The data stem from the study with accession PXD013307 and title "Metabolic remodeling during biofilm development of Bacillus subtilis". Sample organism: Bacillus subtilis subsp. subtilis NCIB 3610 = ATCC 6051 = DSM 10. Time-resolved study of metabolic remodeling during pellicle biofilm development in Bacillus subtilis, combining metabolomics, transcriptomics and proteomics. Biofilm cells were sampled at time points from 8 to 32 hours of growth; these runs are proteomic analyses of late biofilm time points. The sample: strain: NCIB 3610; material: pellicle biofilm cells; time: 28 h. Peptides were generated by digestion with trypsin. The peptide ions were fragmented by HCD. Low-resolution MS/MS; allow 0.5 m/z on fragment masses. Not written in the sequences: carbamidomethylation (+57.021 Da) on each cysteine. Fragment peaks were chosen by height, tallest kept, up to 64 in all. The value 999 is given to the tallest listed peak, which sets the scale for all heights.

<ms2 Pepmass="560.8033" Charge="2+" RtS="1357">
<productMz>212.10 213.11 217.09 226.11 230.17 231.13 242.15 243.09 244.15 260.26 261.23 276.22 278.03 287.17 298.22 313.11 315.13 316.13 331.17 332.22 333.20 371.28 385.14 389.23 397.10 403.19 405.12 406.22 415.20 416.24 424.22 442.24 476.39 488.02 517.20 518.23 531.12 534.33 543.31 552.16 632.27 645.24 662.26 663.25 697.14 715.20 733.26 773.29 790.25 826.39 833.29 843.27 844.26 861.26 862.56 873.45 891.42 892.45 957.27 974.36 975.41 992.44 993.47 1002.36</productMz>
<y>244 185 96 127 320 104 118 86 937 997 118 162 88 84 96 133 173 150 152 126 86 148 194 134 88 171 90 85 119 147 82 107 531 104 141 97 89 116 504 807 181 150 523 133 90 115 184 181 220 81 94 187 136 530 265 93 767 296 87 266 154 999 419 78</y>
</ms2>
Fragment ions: y2 +IK = 260.26, y3 +E = 389.23, y4 +S = 476.39, y5 +W = 662.26, y6 +Q = 790.25, y7 +T = 891.42, y8 +T = 992.44, b2 +KT = 230.17, b3 +T = 331.17, b5 +QW = 645.24, b7 +SE = 861.26, b8 +I = 974.36, y2-H2O = 242.15, y6-NH3 = 773.29, b2-H2O = 212.10, b3-H2O = 313.11, b4-NH3 = 442.24, b6-NH3 = 715.20, b7-H2O = 843.27, precursor-H2O²⁺ = 552.16, y5+i = 663.25, y7+i = 892.45, b8+i = 975.41, y8+i = 993.47
Best candidate: KTTQWSEIK (firm, 99%)
Modifications: none
Chemical formula: C50H81N13O16
Precursor mass error: -0.3 ppm
Bond coverage: 8 of 8
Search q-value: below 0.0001
Order taken from the database: none